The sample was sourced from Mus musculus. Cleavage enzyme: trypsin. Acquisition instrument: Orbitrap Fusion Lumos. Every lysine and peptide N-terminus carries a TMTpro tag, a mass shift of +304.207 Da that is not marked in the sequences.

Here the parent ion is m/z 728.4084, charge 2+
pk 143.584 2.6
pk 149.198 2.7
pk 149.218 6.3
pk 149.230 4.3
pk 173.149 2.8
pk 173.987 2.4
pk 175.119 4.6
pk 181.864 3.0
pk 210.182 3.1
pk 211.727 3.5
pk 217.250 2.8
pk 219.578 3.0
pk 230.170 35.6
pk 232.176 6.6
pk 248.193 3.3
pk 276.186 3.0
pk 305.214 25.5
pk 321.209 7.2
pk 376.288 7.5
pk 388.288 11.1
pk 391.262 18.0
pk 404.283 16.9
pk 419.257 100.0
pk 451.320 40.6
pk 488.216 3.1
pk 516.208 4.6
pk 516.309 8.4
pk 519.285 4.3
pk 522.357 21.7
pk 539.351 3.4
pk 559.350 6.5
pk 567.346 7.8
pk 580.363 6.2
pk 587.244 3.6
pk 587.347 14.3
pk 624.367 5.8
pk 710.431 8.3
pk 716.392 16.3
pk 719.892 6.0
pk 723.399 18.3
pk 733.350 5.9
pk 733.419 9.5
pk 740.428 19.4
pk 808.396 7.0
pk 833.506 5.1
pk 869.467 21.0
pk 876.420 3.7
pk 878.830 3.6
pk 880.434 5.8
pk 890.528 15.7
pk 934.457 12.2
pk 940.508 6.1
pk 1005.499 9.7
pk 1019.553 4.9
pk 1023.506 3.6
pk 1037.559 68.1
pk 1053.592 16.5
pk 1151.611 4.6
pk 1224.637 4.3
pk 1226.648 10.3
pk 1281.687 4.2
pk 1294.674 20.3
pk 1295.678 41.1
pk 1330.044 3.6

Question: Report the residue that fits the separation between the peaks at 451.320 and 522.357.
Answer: Difference 71.037, in line with alanine (A) (residue mass 71.037).

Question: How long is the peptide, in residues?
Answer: Residues: 7.

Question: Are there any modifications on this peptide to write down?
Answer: Yes, modified as follows: dioxidation on W5.

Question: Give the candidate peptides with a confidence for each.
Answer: NPAEW(+31.99)AK
Posterior probability: 90%

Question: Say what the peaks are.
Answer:
451.320 → y1+
522.357 → y2+
740.428 → y3+
869.467 → y4+
940.508 → y5+
1037.559 → y6+
519.285 → y6++
419.257 → b1+
516.309 → b2+
587.347 → b3+
716.392 → b4+
934.457 → b5+
1005.499 → b6+
723.399 → y3-NH3+
1019.553 → y6-H2O+
391.262 → a1+
559.350 → a3+
719.892 → precursor-NH3++
516.208 → int(PAEW(+31.99))
587.244 → int(PAEW(+31.99)A)
305.214 → whole tag

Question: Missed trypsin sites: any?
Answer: No missed cleavages.

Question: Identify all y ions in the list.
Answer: y1, y2, y3, y4, y5 and y6.

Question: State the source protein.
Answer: Serotransferrin (Tf, Q921I1), residues 566 to 572 (not unique: other genes encoding it, 1).